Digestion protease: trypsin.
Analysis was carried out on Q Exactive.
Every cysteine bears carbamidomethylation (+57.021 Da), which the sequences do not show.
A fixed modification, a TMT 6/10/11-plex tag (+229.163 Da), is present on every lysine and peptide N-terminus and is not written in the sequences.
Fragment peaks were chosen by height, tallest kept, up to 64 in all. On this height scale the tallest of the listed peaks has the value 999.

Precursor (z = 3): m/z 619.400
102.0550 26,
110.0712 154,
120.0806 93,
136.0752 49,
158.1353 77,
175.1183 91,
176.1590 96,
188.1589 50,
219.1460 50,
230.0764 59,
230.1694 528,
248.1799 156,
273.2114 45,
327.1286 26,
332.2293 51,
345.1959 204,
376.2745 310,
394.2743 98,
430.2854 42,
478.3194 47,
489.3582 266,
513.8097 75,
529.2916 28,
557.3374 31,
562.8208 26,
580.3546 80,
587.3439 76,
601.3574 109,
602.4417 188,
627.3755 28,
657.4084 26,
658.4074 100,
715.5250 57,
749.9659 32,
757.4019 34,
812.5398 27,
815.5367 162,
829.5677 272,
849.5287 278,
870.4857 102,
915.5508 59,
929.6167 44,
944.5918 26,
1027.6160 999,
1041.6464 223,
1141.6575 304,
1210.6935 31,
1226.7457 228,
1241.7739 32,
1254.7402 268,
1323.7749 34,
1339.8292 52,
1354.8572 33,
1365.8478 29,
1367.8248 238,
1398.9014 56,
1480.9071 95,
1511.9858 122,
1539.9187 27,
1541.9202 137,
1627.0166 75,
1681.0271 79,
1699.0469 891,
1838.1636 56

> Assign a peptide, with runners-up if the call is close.
DIKPDNLLLK 0.99

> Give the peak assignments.
int(DN): 230.0764
intact tag: 230.1694
int(PDN): 327.1286
b(1): 345.1959
y(1): 376.2745
a(2): 430.2854
y(2): 489.3582
b(6)-NH3(2+): 562.8208
y(3): 602.4417
y(4): 715.5250
y(5)-NH3: 812.5398
b(3): 815.5367
y(5): 829.5677
y(6): 944.5918
b(5): 1027.6160
y(7): 1041.6464
b(6): 1141.6575
a(7): 1226.7457
b(7): 1254.7402
a(8): 1339.8292
b(8): 1367.8248
y(8): 1398.9014
b(9): 1480.9071
y(9): 1511.9858

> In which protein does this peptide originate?
Protein kinase domain-containing protein (NEMVEDRAFT_v1g51603, A7S4Z6), residues 125 to 134.